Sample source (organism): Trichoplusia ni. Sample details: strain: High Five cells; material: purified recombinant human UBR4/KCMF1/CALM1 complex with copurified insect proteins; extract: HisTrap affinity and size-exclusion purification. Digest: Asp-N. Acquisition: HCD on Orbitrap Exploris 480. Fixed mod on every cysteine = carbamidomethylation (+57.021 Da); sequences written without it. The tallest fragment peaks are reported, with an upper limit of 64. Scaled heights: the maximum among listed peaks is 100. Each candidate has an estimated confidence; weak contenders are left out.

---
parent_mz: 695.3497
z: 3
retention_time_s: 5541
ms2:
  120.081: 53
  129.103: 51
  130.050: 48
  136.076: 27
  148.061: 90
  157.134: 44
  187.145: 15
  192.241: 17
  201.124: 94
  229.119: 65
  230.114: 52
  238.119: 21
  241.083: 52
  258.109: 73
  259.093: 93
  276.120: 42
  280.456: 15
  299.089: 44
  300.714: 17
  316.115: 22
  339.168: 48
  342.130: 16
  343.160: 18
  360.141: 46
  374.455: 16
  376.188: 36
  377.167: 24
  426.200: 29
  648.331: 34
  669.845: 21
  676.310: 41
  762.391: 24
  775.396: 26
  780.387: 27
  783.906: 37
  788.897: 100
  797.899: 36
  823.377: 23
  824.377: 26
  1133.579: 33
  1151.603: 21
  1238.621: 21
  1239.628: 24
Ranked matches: {"DLFYHFKSISPTGTITQE": "almost certain"}
Mods: none; Calculated monoisotopic mass: 2083.0262 Da; Share of listed intensity explained: 62%; Bond coverage: 10 of 17; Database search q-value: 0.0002; From protein: Rho GTPase-activating protein 190 isoform X1 (LOC113498072, A0A7E5VZJ4); Position in protein: 523-540; Taxon: Trichoplusia ni
Explained peaks: y1 = 148.061, y2 = 276.120, y3 = 377.167, y11 = 1133.579, b2 = 229.119, b3 = 376.188, b5 = 676.310, b6 = 823.377, b10 = 1238.621, b14^2+ = 797.899, y1-H2O = 130.050, y2-H2O = 258.109, y2-NH3 = 259.093, y3-NH3 = 360.141, b14-H2O^2+ = 788.897, a2 = 201.124, internal TQ = 230.114, internal SPTG = 343.160, imm F = 120.081, imm Y = 136.076, b10 isotope = 1239.628